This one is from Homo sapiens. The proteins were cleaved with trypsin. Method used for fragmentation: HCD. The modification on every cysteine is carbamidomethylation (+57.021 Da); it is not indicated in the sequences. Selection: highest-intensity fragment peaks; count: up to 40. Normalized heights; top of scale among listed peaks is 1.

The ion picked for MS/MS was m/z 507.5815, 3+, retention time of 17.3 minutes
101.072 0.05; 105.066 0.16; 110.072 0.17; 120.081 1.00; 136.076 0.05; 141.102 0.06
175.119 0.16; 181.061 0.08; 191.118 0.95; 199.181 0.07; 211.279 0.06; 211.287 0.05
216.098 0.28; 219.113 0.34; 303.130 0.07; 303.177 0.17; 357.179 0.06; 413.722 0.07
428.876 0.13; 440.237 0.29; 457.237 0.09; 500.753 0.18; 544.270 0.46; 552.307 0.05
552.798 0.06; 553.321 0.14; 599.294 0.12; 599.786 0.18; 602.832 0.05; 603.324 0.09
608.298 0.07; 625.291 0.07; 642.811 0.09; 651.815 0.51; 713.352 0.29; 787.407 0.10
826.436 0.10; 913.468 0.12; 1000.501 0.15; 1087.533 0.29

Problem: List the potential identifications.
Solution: AFSQSSSLCIHQR
Estimated confidence: very high
Could also be: n/a

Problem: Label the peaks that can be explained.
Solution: immonium Q at 101.072, immonium H at 110.072, immonium F at 120.081, y_1 at 175.119, a_2 at 191.118, internal-SQ at 216.098, b_2 at 219.113, internal-SQS at 303.130, y_2 at 303.177, y_5^2+ at 357.179, y_6^2+ at 413.722, y_3 at 440.237, y_7^2+ at 457.237, y_8^2+ at 500.753, y_9^2+ at 544.270, y_4 at 553.321, y_10-18^2+ at 599.294, y_10-17^2+ at 599.786, y_10^2+ at 608.298, y_11-18^2+ at 642.811, y_11^2+ at 651.815, y_5 at 713.352, y_6 at 826.436, y_7 at 913.468, y_8 at 1000.501, y_9 at 1087.533

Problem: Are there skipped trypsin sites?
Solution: No, none.

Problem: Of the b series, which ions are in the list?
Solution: b2.

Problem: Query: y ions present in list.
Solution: y1, y2, y3, y4, y5, y6, y7, y8, y9, y10 and y11.

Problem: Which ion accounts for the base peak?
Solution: At m/z 120.081: immonium F, corresponding to the immonium ion of phenylalanine.